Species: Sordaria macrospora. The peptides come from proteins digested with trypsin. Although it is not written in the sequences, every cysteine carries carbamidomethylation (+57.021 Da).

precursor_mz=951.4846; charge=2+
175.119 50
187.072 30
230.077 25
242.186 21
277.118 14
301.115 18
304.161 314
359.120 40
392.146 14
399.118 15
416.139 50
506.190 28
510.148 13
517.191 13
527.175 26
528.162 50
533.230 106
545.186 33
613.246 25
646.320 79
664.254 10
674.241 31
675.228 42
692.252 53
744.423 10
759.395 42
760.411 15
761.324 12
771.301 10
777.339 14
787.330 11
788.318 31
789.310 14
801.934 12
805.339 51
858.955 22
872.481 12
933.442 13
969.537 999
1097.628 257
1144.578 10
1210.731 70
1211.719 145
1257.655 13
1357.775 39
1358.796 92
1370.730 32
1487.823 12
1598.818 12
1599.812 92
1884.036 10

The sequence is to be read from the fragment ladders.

The precursor ion (m/z 951.4846, charge 2+) has a neutral mass of 1900.955 Da.

y series (read from the C-terminus; start 19.018, water plus a proton):
y1 175.119: +156.101 = R
y2 304.161: +129.042 = E
y ion 533.230: +229.069 = maybe D + N; order not shown
y ion 646.320: +113.090 = L/I
y ion 759.395: +113.075 = L/I
y ion 872.481: +113.086 = L/I
y ion 969.537: +97.056 = P
y ion 1097.628: +128.091 = K
y ion 1210.731: +113.103 = L/I
Between the last y ion and the whole peptide (MH+): 691.23 = a gap (residues unknown)

The b series goes from the N-terminus, and its starting value is a proton (1.007):
b ion 187.072: +186.065 = maybe W, or A + D, or E + G; order not shown
b ion 301.115: +114.043 = N
b ion 416.139: +115.024 = D
b ion 545.186: +129.047 = E
b ion 692.252: +147.066 = F
b ion 805.339: +113.087 = L/I
b ion 933.442: +128.103 = K
b ion 1598.818: +665.376 = a gap (residues unknown)
Difference between MH+ less water and the last b ion: 285.13 = maybe E + R, or V + W; order not shown

From these steps alone: [186.065 Da]NDEFLKPLLL[229.069 Da]ER. Each L may be isoleucine.

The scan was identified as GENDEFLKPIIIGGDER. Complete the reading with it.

- GE: calculated 186.064, observed 186.065
- GGD: calculated 229.070, observed 229.069
The peptide's calculated mass is 1900.953 Da.

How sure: confident
Explained peaks: 175.12 = y(1), 304.16 = y(2), 533.23 = y(5), 646.32 = y(6), 759.40 = y(7), 872.48 = y(8), 969.54 = y(9), 1097.63 = y(10), 1210.73 = y(11), 1357.78 = y(12), 187.07 = b(2), 301.12 = b(3), 416.14 = b(4), 545.19 = b(5), 692.25 = b(6), 805.34 = b(7), 933.44 = b(8), 1598.82 = b(15), 399.12 = b(4)-NH3, 527.18 = b(5)-H2O, 528.16 = b(5)-NH3, 674.24 = b(6)-H2O, 675.23 = b(6)-NH3, 787.33 = b(7)-H2O, 788.32 = b(7)-NH3, 517.19 = a(5), 664.25 = a(6), 777.34 = a(7), 230.08 = internal-ND, 242.19 = internal-LK, 277.12 = internal-EF, 359.12 = internal-END, 392.15 = internal-DEF, 506.19 = internal-NDEF